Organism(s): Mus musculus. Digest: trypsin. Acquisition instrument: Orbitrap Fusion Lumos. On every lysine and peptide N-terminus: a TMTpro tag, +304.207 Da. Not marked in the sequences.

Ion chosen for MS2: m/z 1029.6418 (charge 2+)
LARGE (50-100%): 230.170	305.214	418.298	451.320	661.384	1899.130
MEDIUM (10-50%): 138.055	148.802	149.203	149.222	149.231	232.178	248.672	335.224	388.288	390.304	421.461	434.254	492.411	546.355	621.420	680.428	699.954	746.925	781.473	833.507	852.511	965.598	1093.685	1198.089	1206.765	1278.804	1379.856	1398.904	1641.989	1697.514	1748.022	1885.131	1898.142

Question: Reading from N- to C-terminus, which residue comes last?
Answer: Residue: lysine (K).

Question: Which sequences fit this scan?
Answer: LQDKLATTQK
Match probability: 99%

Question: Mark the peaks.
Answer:
305.214 → whole tag
390.304 → a1
418.298 → b1
451.320 → y1
546.355 → b2
661.384 → b3
680.428 → y3
781.473 → y4
852.511 → y5
965.598 → y6
1093.685 → b4
1206.765 → b5

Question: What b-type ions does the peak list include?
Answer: b1, b2, b3, b4 and b5.

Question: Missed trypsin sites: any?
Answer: After K4; 1 in total.